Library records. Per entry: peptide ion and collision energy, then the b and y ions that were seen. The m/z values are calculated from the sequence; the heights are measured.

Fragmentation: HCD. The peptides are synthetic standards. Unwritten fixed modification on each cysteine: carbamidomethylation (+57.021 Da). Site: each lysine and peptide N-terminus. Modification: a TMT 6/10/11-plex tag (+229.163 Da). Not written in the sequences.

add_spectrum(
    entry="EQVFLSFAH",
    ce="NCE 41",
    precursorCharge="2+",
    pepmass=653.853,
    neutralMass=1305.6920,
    ions=[(156.077, 1.00, "y1"), (227.114, 0.19, "y2"), (359.213, 0.16, "b1"), (374.182, 0.02, "y3"), (461.214, 0.03, "y4"), (487.271, 0.49, "b2"), (586.340, 0.67, "b3"), (733.408, 0.65, "b4"), (846.492, 0.29, "b5"), (933.524, 0.23, "b6"), (1080.593, 0.01, "b7"), (1151.630, 0.01, "b8")]
)

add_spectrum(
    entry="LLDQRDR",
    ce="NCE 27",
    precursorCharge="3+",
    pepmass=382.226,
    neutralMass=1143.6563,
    ions=[(175.119, 0.05, "y1"), (287.656, 1.00, "y4++"), (290.146, 0.02, "y2"), (343.254, 0.04, "b1"), (456.338, 0.03, "b2"), (485.780, 0.03, "b6++"), (571.365, 0.39, "b3")]
)

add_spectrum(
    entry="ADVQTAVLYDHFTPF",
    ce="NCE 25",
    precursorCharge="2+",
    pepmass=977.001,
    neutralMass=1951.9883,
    ions=[(263.139, 0.05, "y2"), (364.187, 0.03, "y3"), (416.234, 0.02, "b2"), (643.361, 0.01, "b4"), (648.314, 0.03, "y5"), (721.878, 0.25, "b11++"), (763.341, 0.02, "y6"), (795.412, 0.35, "b12++"), (815.446, 0.03, "b6"), (845.936, 1.00, "b13++"), (894.462, 0.04, "b14++"), (914.514, 0.06, "b7"), (926.404, 0.01, "y7"), (1027.599, 0.04, "b8"), (1190.662, 0.03, "b9"), (1305.689, 0.08, "b10"), (1442.748, 0.02, "b11"), (1589.816, 0.01, "b12")]
)

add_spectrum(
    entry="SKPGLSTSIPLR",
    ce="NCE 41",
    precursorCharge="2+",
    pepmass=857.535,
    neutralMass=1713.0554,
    ions=[(175.119, 0.94, "y1"), (288.203, 0.04, "y2"), (317.202, 0.22, "b1"), (385.256, 0.57, "y3"), (498.340, 0.15, "y4"), (514.829, 0.16, "b6++"), (565.353, 0.34, "b7++"), (585.372, 0.13, "y5"), (608.869, 0.78, "b8++"), (665.411, 0.13, "b9++"), (674.460, 0.56, "b2"), (686.420, 0.07, "y6"), (699.438, 0.06, "y11++"), (770.479, 0.05, "b11++"), (773.452, 0.11, "y7"), (828.534, 0.08, "b4"), (886.536, 0.07, "y8"), (941.618, 0.09, "b5"), (943.557, 0.08, "y9"), (1028.651, 0.08, "b6"), (1040.610, 1.00, "y10"), (1129.698, 0.12, "b7"), (1216.730, 0.28, "b8"), (1329.814, 0.13, "b9"), (1397.868, 0.07, "y11"), (1539.951, 0.18, "b11")]
)

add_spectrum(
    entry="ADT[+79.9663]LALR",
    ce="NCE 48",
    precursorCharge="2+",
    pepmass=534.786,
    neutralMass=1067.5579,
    ions=[(175.119, 1.00, "y1"), (288.203, 0.12, "y2"), (301.207, 0.22, "b1"), (359.240, 0.12, "y3"), (416.234, 0.44, "b2"), (472.324, 0.16, "y4")]
)

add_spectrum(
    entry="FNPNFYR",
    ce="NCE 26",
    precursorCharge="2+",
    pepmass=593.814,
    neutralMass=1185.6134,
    ions=[(175.119, 1.00, "y1"), (338.182, 0.08, "y2"), (377.239, 0.45, "b1"), (485.251, 0.05, "y3"), (491.282, 0.72, "b2"), (588.334, 0.04, "b3"), (696.346, 0.50, "y5"), (702.377, 0.50, "b4"), (810.389, 0.56, "y6"), (849.446, 0.81, "b5"), (1012.509, 0.63, "b6")]
)

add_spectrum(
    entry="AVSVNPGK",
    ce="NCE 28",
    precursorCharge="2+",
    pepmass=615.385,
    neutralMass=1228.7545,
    ions=[(301.207, 0.45, "b1"), (376.276, 0.15, "y1"), (400.276, 0.59, "b2"), (433.297, 0.06, "y2"), (487.308, 0.28, "b3"), (530.350, 1.00, "y3"), (586.376, 0.47, "b4"), (644.393, 0.71, "y4"), (700.419, 0.89, "b5"), (743.461, 0.20, "y5"), (830.493, 0.58, "y6"), (929.562, 0.32, "y7")]
)

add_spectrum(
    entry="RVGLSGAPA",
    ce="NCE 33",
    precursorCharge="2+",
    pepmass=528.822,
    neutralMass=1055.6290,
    ions=[(187.108, 1.00, "y2"), (258.145, 0.03, "y3"), (328.226, 0.02, "b4++"), (371.742, 0.02, "b5++"), (386.271, 0.03, "b1"), (400.253, 0.08, "b6++"), (435.772, 0.36, "b7++"), (484.298, 0.13, "b8++"), (655.445, 0.01, "b4"), (799.499, 0.05, "b6"), (870.536, 0.34, "b7")]
)

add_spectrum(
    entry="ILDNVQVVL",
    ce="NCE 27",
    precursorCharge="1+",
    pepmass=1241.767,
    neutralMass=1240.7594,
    ions=[(343.254, 0.13, "b1"), (456.338, 0.15, "b2"), (571.365, 0.52, "b3"), (685.408, 0.24, "b4"), (784.477, 0.58, "b5"), (899.520, 0.01, "y8"), (912.535, 0.68, "b6"), (1011.604, 1.00, "b7"), (1110.672, 0.87, "b8")]
)

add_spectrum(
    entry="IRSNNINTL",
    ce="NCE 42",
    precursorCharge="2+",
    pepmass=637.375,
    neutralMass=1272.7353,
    ions=[(132.102, 0.13, "y1"), (233.150, 0.27, "y2"), (343.254, 0.18, "b1"), (347.193, 0.01, "y3"), (350.719, 0.18, "b4++"), (407.740, 1.00, "b5++"), (464.282, 0.28, "b6++"), (499.355, 0.03, "b2"), (521.304, 0.57, "b7++"), (571.828, 0.04, "b8++"), (586.387, 0.04, "b3"), (700.430, 0.09, "b4"), (814.473, 0.42, "b5"), (927.557, 0.06, "b6"), (931.496, 0.02, "y8"), (1041.600, 0.10, "b7")]
)

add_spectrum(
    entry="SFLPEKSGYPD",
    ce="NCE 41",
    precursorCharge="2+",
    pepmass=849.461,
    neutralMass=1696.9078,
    ions=[(231.098, 0.25, "y2"), (317.202, 0.57, "b1"), (464.271, 1.00, "b2"), (577.355, 0.78, "b3"), (580.858, 0.07, "b6++"), (624.374, 0.13, "b7++"), (652.884, 0.28, "b8++"), (734.416, 0.08, "b9++"), (803.450, 0.19, "b5"), (895.472, 0.12, "y6"), (1024.515, 0.03, "y7"), (1121.568, 0.34, "y8"), (1234.652, 0.05, "y9")]
)

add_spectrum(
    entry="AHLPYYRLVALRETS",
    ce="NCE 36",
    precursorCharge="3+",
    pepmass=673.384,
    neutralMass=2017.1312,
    ions=[(106.050, 0.10, "y1"), (207.098, 0.15, "y2"), (219.637, 0.07, "b2++"), (276.179, 0.13, "b3++"), (301.207, 0.43, "b1"), (324.705, 0.17, "b4++"), (406.237, 0.25, "b5++"), (438.266, 1.00, "b2"), (487.768, 0.04, "b6++"), (492.241, 0.04, "y4"), (551.350, 0.93, "b3"), (565.819, 0.27, "b7++"), (604.343, 0.04, "y10++"), (605.325, 0.15, "y5"), (622.361, 0.05, "b8++"), (671.895, 0.15, "b9++"), (676.362, 0.37, "y6"), (707.414, 0.24, "b10++"), (734.401, 0.33, "y12++"), (763.956, 0.13, "b11++"), (775.431, 0.27, "y7"), (790.943, 0.17, "y13++"), (811.466, 0.08, "b5"), (859.473, 0.21, "y14++"), (888.515, 0.36, "y8")]
)